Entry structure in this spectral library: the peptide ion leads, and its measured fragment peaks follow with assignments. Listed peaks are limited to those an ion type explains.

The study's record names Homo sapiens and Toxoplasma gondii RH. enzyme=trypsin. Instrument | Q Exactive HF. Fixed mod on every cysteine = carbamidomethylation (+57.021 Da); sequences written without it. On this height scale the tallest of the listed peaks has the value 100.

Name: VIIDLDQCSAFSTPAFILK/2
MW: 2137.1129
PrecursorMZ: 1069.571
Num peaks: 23
185.165 10 a2
213.160 13 b2
229.119 6 internal-ID
260.197 4 y2
316.166 8 internal-PAF
326.243 3 b3
342.203 10 internal-IID
344.147 3 internal-DLD
373.281 8 y3
429.250 10 internal-PAFI
441.271 20 b4
457.231 10 internal-IDLD
472.205 5 internal-DLDQ
520.350 7 y4
688.440 100 y6
789.488 12 y7
876.522 42 y8
1023.584 52 y9
1094.628 27 y10
1181.667 78 y11
1341.674 83 y12
1452.711 40 y13-NH3
1584.759 49 y14
Reliability: very high

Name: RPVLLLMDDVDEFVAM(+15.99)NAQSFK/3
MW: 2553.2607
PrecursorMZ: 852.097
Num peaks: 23
120.081 5 imm. F
129.103 1 y1-H2O
147.113 2 y1
245.077 2 internal-DE
294.179 1 y2
330.129 1 internal-DDV
381.213 6 y3
392.144 3 internal-DEF
509.268 4 y4
579.400 7 b5
580.308 6 y5
692.485 26 b6
694.355 9 y6
841.378 12 y7
848.424 41 y8-CH4SO
912.423 56 y8
938.544 13 b8
947.496 10 y9-CH4SO
1011.495 23 y9
1053.572 98 b9
1152.642 14 b10
1267.661 46 b11
1396.710 100 b12
Reliability: very high

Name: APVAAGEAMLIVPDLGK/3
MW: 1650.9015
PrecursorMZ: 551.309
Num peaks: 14
129.103 6 y1-H2O
147.113 5 y1
186.124 5 y2-H2O
317.218 18 y3
339.204 5 b4
432.244 8 y4
467.262 5 b6
529.299 100 y5
596.305 29 b7
628.367 45 y6
667.341 56 b8
741.453 18 y7
798.379 23 b9
854.538 17 y8
Reliability: very high

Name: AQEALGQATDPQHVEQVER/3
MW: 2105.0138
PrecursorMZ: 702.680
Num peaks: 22
175.120 5 y1
183.077 3 b2-NH3
200.104 5 b2
329.147 5 b3
448.734 3 y7++
531.292 5 y4
552.279 4 b6-H2O
561.290 23 y9++
618.805 3 y10++
643.309 3 y5-NH3
660.337 16 y5
669.327 6 y11++
759.400 17 y6
788.380 7 b15++
797.387 27 y14++
845.415 7 y15-NH3++
880.439 7 y16-H2O++
889.441 10 y16++
896.460 30 y7
1121.572 100 y9
1236.600 15 y10
1337.652 14 y11
Reliability: very high